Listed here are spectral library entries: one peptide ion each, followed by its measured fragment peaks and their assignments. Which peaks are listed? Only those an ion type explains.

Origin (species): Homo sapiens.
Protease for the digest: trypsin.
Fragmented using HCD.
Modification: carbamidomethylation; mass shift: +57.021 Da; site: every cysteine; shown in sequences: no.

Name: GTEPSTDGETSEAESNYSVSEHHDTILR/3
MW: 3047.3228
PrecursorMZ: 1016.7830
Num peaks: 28
227.102 4 internal-EP
270.108 21 b3-H2O
288.202 4 y2
401.165 23 internal-PSTD
502.337 20 y4
587.229 8 internal-PSTDGE
617.363 9 y5
647.328 8 y11²⁺
670.266 5 b7-H2O
754.425 10 y6
829.395 18 y14²⁺
891.481 10 y7
893.924 21 y15²⁺
921.080 100 y25³⁺
929.438 26 y16²⁺
1037.472 17 y18²⁺
1037.972 26 y18²⁺ iso1
1087.997 50 y19²⁺
1107.554 29 y9
1181.030 41 y21²⁺
1238.553 31 y22²⁺
1289.052 10 y23²⁺
1293.652 8 y11
1332.572 17 y24²⁺
1372.569 7 b26-NH3²⁺
1381.119 30 y25²⁺
1381.617 63 y25²⁺ iso1
1456.693 8 y12
Estimated confidence: confident

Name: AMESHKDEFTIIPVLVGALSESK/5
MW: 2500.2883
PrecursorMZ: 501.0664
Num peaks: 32
110.072 11 Imm-H
120.081 58 Imm-F
129.103 27 y1-H2O
130.087 12 y1-NH3
147.113 13 y1
157.098 6 internal-VG
169.134 52 internal-PV-CO
175.091 17 a2
197.129 57 internal-PV
203.085 6 b2
216.134 6 y2-H2O
217.083 7 internal-ES
234.146 42 y2
310.214 39 internal-IPV
345.178 8 y3-H2O
363.193 10 y3
409.284 8 internal-PVLV
450.221 100 y4
537.340 10 internal-PVLVGA
550.321 9 y11²⁺
563.305 42 y5
634.349 10 y6
636.286 89 b11-H2O²⁺
645.304 11 b11²⁺
691.364 91 y7
692.832 100 b12-H2O²⁺
701.833 11 b12²⁺
741.355 24 b13-H2O²⁺
790.427 33 y8
790.901 41 b14-H2O²⁺
847.438 25 b15-H2O²⁺
903.519 35 y9
Estimated confidence: confident

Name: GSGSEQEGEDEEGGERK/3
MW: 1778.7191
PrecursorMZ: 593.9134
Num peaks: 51
127.051 25 b2-H2O
129.103 18 y1-H2O
130.087 3 y1-NH3
145.061 47 b2
147.113 6 y1
159.076 5 internal-EG-CO
169.060 4 internal-EG-H2O
184.071 28 b3-H2O
187.071 17 internal-EG
189.087 6 internal-SE-CO
199.071 7 internal-SE-H2O
217.082 20 internal-SE
230.115 3 internal-EQ-CO
240.098 20 internal-EQ-H2O
244.092 16 internal-EGG
245.076 15 internal-ED
258.108 24 internal-EQ
271.103 7 b4-H2O
273.653 6 y5²⁺
289.114 8 b4
302.099 6 internal-GED
303.214 23 y2
338.174 9 y6²⁺
374.118 4 internal-EDE
393.688 19 y7-H2O²⁺
400.143 17 b5-H2O
402.696 5 y7²⁺
460.206 30 y8²⁺
489.274 6 y4
528.284 6 y5-H2O
544.236 5 y10-H2O²⁺
546.300 82 y5
553.241 78 y10²⁺
587.907 46 precursor-H2O³⁺
608.755 32 y11-H2O²⁺
617.762 60 y11²⁺
618.265 65 y11²⁺ iso1
657.332 5 y6-H2O
672.782 41 y12-H2O²⁺
673.279 100 y12-NH3²⁺
675.347 38 y6
681.790 57 y12²⁺
737.312 33 y13-H2O²⁺
737.807 35 y13-H2O²⁺ iso1
746.313 34 y13²⁺
789.829 34 y14²⁺
804.385 28 y7
809.829 17 y15-NH3²⁺
818.338 85 y15²⁺
919.410 34 y8
1234.520 18 y11
Estimated confidence: confident